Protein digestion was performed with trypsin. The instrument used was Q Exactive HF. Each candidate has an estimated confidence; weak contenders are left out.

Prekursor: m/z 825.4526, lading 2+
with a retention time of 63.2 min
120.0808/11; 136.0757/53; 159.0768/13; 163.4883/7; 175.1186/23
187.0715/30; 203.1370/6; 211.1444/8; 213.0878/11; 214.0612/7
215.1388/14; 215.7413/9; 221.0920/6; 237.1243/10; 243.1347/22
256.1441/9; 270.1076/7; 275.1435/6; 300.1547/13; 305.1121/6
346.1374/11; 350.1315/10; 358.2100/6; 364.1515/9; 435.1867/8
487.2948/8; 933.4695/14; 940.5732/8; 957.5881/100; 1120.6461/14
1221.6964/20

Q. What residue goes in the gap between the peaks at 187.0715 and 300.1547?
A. Gap 113.0832: leucine or isoleucine (L/I), residue mass 113.0841.

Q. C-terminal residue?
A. Residue: arginine (R).

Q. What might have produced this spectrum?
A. GEIETYPLFLQAIR, confident

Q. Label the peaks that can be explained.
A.
120.0808 Imm-F
136.0757 Imm-Y
159.0768 a2
175.1186 y1
187.0715 b2
211.1444 int. PL
215.1388 int. EI-CO
243.1347 int. EI
300.1547 b3
358.2100 int. PLF
487.2948 y4
940.5732 y8-NH3
957.5881 y8
1120.6461 y9
1221.6964 y10

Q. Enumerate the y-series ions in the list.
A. y1, y4, y8, y9 and y10.